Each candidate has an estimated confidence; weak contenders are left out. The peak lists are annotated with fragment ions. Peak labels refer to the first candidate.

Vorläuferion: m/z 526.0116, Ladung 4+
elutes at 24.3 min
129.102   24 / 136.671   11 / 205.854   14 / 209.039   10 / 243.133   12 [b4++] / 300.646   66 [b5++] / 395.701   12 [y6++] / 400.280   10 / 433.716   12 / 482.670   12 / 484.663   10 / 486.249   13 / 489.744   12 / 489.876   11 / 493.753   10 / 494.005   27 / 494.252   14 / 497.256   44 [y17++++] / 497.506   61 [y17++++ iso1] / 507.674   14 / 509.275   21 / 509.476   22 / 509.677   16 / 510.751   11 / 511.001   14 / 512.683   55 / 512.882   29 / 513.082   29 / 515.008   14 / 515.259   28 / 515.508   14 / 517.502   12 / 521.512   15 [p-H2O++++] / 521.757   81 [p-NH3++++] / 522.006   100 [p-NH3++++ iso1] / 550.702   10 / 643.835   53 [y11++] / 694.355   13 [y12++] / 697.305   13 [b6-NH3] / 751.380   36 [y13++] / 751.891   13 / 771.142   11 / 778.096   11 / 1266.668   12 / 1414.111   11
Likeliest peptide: DRRGDNTPAKAERRSWGE (90%)
Chemical formula: C85H137N33O30; Calculated monoisotopic mass: 2100.0209 Da; Mass error: -1.7 ppm; Share of listed intensity explained: 48%; Bond coverage: 6 of 17; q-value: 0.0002; Measured neutral mass: 2100.017 Da

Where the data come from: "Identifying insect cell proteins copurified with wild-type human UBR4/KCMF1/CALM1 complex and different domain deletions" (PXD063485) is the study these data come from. The sample under study is from Trichoplusia ni. Experimental condition: strain: High Five cells; material: purified recombinant human UBR4/KCMF1/CALM1 complex with copurified insect proteins; extract: HisTrap affinity and size-exclusion purification. The digesting enzyme was Asp-N. Data were collected with HCD fragmentation on Orbitrap Exploris 480.